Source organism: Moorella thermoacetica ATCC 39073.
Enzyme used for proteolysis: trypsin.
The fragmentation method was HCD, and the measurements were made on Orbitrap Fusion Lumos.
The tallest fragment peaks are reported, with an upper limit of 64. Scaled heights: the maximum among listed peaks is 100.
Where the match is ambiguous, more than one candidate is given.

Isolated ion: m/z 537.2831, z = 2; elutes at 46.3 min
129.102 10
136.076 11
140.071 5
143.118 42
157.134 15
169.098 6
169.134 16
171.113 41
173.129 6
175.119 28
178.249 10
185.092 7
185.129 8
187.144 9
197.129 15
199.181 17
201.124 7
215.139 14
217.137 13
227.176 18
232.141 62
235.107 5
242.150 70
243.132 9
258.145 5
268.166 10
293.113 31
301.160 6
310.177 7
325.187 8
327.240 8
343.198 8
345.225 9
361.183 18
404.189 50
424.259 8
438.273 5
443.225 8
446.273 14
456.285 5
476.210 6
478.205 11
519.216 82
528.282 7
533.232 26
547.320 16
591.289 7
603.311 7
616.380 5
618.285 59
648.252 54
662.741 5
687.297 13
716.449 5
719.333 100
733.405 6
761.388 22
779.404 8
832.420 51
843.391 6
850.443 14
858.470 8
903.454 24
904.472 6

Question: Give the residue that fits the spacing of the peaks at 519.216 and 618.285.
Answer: The step is 99.069; valine (V) has residue mass 99.068 and matches it.

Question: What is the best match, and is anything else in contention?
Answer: GLALTVDGN(deam)GR
Confidence in the match: 99%
Close rivals: -

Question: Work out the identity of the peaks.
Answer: {"719.333": "y7", "519.216": "y5", "242.150": "b3", "232.141": "y2", "618.285": "y6", "832.420": "y8", "404.189": "y4", "143.118": "a2", "171.113": "b2", "175.119": "y1", "903.454": "y9", "197.129": "int(LT-18)", "157.134": "int(LA-28)", "215.139": "int(LT)", "187.144": "int(LT-28)", "185.129": "int(LA)", "443.225": "y9-18^2", "201.124": "int(TV)", "528.282": "parent-18^2", "173.129": "int(TV-28)", "438.273": "b5-18", "456.285": "b5"}

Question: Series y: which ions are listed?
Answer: y1, y2, y4, y5, y6, y7, y8 and y9.

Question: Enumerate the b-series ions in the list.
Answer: b2, b3 and b5.

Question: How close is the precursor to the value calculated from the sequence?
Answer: Expected m/z 537.2829; deviation +0.3 ppm.